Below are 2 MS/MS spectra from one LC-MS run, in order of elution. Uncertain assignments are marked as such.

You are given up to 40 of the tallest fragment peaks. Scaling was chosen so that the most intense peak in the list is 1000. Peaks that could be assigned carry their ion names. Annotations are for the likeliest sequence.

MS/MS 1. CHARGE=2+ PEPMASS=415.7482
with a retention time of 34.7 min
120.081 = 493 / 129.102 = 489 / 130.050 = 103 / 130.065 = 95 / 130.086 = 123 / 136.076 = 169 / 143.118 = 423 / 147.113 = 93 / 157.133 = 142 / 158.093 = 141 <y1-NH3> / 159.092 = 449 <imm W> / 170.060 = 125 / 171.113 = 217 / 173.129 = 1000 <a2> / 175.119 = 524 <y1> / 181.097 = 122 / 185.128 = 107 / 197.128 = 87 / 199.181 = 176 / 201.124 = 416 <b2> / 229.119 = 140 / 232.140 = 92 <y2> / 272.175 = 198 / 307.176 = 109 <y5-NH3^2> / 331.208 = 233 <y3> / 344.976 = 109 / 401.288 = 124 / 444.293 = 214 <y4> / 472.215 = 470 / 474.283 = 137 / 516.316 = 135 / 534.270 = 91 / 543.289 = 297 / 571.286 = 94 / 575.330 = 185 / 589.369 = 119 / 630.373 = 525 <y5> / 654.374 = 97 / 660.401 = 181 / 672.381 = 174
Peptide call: TVWIVGR, highly likely
Modifications: none
Elemental formula: C39H63N11O9
Monoisotopic mass: 829.4810 Da
Error: +1.0 ppm
Bond coverage: 5 of 6
Protein's organism: Mus musculus

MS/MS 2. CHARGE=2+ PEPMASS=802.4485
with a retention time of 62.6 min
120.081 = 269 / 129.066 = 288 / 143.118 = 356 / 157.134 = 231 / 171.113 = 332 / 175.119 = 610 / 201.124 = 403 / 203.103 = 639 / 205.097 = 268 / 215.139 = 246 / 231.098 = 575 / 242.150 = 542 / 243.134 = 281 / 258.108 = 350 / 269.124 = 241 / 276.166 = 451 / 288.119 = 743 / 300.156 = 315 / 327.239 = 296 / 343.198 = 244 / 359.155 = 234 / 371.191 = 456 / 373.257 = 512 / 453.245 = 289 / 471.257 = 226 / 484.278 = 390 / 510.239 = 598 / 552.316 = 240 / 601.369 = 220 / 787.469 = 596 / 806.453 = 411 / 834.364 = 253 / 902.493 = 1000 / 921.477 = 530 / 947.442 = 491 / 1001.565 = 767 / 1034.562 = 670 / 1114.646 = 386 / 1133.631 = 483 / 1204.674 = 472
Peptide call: not identified

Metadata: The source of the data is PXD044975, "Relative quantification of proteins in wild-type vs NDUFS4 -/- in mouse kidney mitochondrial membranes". Species of origin: Mus musculus. Kidney mitochondrial membranes (20 µg) digested with trypsin in 0.5% deoxycholate for 48 h; deoxycholate removed by ethyl acetate extraction; nano C18 reverse-phase LC, 84 min gradient; Q Exactive Plus, HCD top-10 DDA, label-free. Conditions of this sample: material: kidney mitochondrial membranes; genotype: Ndufs4 knockout (-/-); health: Leigh syndrome model; time: age 4-5 weeks. Proteins were digested with trypsin. The experiment used HCD for fragmentation.